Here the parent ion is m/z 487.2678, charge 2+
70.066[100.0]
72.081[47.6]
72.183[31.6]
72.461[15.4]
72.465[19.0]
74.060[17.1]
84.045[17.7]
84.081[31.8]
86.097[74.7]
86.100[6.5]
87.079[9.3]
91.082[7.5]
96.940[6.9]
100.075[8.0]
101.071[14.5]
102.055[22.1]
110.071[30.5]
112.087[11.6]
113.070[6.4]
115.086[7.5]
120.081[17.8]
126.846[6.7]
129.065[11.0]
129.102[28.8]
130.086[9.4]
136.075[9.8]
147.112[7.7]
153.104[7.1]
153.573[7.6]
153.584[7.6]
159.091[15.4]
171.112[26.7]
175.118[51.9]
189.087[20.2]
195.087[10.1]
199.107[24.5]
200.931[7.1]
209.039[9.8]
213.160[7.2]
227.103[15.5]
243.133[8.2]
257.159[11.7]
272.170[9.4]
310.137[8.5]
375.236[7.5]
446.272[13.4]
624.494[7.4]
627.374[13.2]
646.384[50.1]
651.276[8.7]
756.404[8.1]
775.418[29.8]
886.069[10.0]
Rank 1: TPESLASIR
Confidence: 99%
Modified residues: none; Chemical formula: C41H72N12O15; Monoisotopic mass: 972.5240 Da; Precursor error: -3.0 ppm; Bond coverage: 5 of 8; Protein: Haloacid dehalogenase, subfamily IA (NITMOv2_2468, A0A0K2GD49); Organism: Nitrospira moscoviensis; Order taken from the database: T1-P2, S4-L5, S7-I8
Annotated peaks: y1 175.118 | y3 375.236 | y4 446.272 | y6 646.384 | y7 775.418 | b2 199.107 | b3-H2O 310.137 | a1 74.060 | a2 171.112 | int(PE) 227.103 | imm(P) 70.066 | imm(E-H2O) 84.045 | imm(L/I) 86.097 | imm(E) 102.055 | imm(R-NH3) 112.087

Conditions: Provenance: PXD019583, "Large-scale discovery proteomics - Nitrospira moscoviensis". Organism of origin: Nitrospira moscoviensis. The sample: run type: fraction series; strain: M-1; genome: NZ_CP011801.1; material: cells; medium: NOB mineral salts medium with nitrite; setting: membrane bioreactor, steady state; extract: soluble protein fraction, high pH reversed-phase fractionated; fraction: high pH fraction 8. Enzyme used for proteolysis: trypsin. Spectra from Q Exactive.